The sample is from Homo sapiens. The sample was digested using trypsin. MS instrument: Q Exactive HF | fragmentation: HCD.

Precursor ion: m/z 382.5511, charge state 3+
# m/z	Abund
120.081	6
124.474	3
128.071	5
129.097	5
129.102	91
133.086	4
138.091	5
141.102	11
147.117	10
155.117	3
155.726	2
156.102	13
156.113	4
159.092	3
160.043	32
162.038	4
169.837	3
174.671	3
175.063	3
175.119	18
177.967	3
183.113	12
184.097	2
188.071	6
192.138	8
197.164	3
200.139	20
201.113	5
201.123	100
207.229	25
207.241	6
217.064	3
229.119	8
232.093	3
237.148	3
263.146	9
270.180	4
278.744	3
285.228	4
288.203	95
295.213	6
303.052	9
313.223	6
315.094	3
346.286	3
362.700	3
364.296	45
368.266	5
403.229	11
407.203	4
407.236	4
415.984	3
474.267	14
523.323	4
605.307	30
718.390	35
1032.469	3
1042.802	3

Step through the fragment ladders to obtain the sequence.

The precursor, m/z 382.5511 with charge state 3+, has neutral mass 1144.631 Da.

y ladder (C-terminus first), start = water + proton (19.018):
y1 175.119: +156.101 = R
y2 288.203: +113.084 = L/I
y3 403.229: +115.026 = D
y4 474.267: +71.038 = A
y5 605.307: +131.040 = M
y6 718.390: +113.083 = L/I
MH+ minus the last y ion: 427.25 = a gap of unknown composition

The steps fix [427.25]LMADLR, where a mass stands for residues that they leave open. Leu and Ile weigh the same, so both are written L.

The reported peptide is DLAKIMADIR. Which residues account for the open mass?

DLAK weighs 427.243, for the gap of 427.25.
The whole peptide comes to 1144.627 Da, against 1144.631 measured.

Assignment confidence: 0.99
Peak labels: a2 = 201.12, y2 = 288.20, y6 = 718.39, y5 = 605.31, int(AK) = 200.14, y1 = 175.12, y4 = 474.27, y3 = 403.23, b2 = 229.12, int(LAK) = 313.22, b5-H2O = 523.32